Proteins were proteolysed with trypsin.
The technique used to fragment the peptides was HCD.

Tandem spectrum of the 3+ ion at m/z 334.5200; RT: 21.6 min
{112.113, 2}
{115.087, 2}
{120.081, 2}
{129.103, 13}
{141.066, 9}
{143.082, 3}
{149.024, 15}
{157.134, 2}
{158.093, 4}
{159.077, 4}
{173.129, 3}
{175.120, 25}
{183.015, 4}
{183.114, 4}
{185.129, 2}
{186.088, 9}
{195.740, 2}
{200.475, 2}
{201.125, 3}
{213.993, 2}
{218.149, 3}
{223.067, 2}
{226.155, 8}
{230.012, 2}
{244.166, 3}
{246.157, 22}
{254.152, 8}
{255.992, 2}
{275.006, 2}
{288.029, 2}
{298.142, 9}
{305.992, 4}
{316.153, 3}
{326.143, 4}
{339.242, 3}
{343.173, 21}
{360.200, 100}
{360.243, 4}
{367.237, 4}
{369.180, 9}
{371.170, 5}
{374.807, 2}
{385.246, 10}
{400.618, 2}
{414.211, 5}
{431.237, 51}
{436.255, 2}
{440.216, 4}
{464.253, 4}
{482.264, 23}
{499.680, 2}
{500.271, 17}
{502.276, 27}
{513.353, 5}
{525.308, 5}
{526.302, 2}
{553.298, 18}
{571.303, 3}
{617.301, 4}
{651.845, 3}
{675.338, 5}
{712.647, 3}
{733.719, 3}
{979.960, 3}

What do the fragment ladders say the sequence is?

The precursor ion at m/z 334.5200 carries charge 3+, so its neutral mass is 1000.538 Da.

In the y series, reading runs from the C-terminus and begins at water plus a proton (19.018):
y1 175.120: +156.102 = R
y2 246.157: +71.037 = A
y3 360.200: +114.043 = N
y4 431.237: +71.037 = A
y5 502.276: +71.039 = A
y6 617.301: +115.025 = D
MH+ exceeds the last y ion by 384.24, corresponding to residues not identified by this step

Reading from the N-terminal end, the b series starts at a proton (1.007):
b2 185.129: +184.122 = perhaps A + L/I (order unknown)
b4 385.246: +200.117 = perhaps L/I + S, or T + V (order unknown)
b5 500.271: +115.025 = D
b6 571.303: +71.032 = A

These steps get as far as [184.122 Da][200.117 Da]DAANAR, leaving the gaps open.

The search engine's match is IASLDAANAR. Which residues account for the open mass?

IA weighs 184.121, for the gap of 184.122.
SL weighs 200.116, for the gap of 200.117.
Its calculated mass is 1000.530 Da, and the precursor gives 1000.538.

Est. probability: 90%
Assigned peaks: {"y1": 175.120, "y2": 246.157, "y3": 360.200, "y4": 431.237, "y5": 502.276, "y6": 617.301, "b2": 185.129, "b4": 385.246, "b5": 500.271, "b6": 571.303, "y1-NH3": 158.093, "y3-NH3": 343.173, "y4-NH3": 414.211, "b3-H2O": 254.152, "b4-H2O": 367.237, "b5-H2O": 482.264, "b6-H2O": 553.298, "a2": 157.134, "a3": 244.166, "internal-AA-CO": 115.087, "internal-AS-H2O": 141.066, "internal-AA": 143.082, "internal-AS": 159.077, "internal-SL-CO": 173.129, "internal-SL-H2O": 183.114, "internal-AN": 186.088, "internal-SL": 201.125, "internal-SLD-H2O": 298.142, "internal-SLD": 316.153}